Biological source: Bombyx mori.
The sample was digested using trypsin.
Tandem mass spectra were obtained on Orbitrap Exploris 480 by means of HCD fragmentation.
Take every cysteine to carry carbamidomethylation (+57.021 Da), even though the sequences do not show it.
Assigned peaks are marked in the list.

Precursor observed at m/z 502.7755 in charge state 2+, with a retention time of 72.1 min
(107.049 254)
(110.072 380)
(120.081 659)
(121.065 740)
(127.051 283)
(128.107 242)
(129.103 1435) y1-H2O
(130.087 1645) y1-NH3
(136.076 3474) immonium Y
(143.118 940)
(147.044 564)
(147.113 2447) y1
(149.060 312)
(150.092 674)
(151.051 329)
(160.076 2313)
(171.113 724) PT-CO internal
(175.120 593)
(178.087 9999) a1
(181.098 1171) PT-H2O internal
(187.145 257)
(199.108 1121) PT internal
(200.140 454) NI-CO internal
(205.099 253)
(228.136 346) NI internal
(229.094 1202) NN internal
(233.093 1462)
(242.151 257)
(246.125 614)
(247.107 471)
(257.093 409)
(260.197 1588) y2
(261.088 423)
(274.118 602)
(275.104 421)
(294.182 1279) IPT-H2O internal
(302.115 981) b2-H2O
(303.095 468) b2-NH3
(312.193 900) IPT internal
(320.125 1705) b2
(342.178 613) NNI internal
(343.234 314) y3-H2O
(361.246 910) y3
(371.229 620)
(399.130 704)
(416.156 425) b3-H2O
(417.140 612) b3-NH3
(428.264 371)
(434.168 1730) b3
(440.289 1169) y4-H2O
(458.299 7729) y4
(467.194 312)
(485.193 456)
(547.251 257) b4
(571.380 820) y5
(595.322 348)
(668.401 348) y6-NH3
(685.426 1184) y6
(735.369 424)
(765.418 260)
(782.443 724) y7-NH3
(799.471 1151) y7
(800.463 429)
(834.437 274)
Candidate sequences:
1) [Acetyl]-YNNIPTIK: 75%
Measured neutral mass: 1003.536 Da